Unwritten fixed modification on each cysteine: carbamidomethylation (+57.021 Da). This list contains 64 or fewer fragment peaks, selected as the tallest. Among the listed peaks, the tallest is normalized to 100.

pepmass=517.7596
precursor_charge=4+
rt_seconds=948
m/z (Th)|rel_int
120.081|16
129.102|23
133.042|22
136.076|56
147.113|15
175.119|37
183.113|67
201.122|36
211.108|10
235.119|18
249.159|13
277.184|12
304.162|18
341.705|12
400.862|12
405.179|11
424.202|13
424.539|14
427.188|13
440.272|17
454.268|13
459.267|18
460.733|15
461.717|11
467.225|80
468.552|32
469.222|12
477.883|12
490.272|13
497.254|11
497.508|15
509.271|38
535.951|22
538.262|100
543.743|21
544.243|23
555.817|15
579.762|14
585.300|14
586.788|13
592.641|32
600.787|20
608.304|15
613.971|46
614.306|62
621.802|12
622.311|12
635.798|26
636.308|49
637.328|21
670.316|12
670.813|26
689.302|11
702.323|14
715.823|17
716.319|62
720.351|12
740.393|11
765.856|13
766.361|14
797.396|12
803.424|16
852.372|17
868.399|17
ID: EVSM(+15.99)DDHKLSLDELHRK (confidence 0.99)
Mods: oxidation on M4; Precursor mass error: +1.8 ppm; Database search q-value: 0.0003; From protein: Sodium/potassium-transporting ATPase subunit alpha-1 (ATP1A1, P05023); Neutral mass: 2067.009 Da
Interpreted peaks: y1-H2O+ at 129.102 | y1+ at 147.113 | a2+ at 201.122 | b2-H2O+ at 211.108 | y4++ at 277.184 | y5++ at 341.705 | b11+++ at 424.539 | y3+ at 440.272 | y11+++ at 459.267 | y15++++ at 460.733 | y8-H2O++ at 490.272 | y13+++ at 535.951 | y9++ at 555.817 | b10++ at 579.762 | y15+++ at 613.971 | y15+++ isotope at 614.306 | b11++ at 636.308 | y13++ at 803.424

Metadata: Species: Homo sapiens. Recorded for this sample: strain: HEK293T; material: cell lysate immunoprecipitate; genotype: Flag-DCLK1 overexpression; extract: co-immunoprecipitation. The peptides result from digestion with trypsin. Run on Q Exactive Plus, fragmented with HCD.